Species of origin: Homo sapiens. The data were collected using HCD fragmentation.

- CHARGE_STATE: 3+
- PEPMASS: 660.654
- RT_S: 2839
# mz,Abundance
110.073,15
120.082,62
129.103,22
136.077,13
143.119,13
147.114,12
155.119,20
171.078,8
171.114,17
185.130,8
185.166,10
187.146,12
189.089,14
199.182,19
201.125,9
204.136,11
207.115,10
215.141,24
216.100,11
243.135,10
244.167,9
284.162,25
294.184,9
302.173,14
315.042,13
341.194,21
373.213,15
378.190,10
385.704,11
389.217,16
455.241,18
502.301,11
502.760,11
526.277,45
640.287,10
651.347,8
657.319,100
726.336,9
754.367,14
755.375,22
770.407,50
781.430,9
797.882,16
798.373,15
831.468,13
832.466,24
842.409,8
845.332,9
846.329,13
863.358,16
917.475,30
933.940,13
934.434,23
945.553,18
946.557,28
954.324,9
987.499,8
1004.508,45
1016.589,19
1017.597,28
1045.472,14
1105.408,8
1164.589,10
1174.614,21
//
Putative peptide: IGNTSM(+15.99)DAGLSFIMANHGK [very high, 99%]
Modifications: oxidation on M6; Chemical formula: C83H134N24O28S2; Calculated mass: 1978.9241 Da; Matched intensity: 57%; Protein match: tRNA (guanine(10)-N(2))-methyltransferase TRMT11 (TRMT11, Q7Z4G4); Location: 194-212; Residues whose order the peaks leave open: N3-T4, M6-A8
Labelled peaks: y_6+ at 657.319 | immonium F at 120.082 | y_7+ at 770.407 | y_5+ at 526.277 | y_9+ at 1004.508 | y_8+ at 917.475 | y_18++ isotope at 934.434 | y_1-H2O+ at 129.103 | y_11+ at 1174.614 | y_3+ at 341.194 | y_4+ at 455.241 | b_2+ at 171.114 | y_15++ at 797.882 | b_9+ at 863.358 | immonium H at 110.073 | y_14++ at 754.367 | b_11-H2O+ at 1045.472 | internal TS at 189.089 | b_9-NH3+ at 846.329 | a_2+ at 143.119 | y_18++ at 933.940 | y_1+ at 147.114 | internal NT at 216.100 | y_7++ at 385.704 | y_9++ at 502.760 | y_2+ at 204.136 | y_6-NH3+ at 640.287 | internal LS at 201.125 | internal TS-H2O at 171.078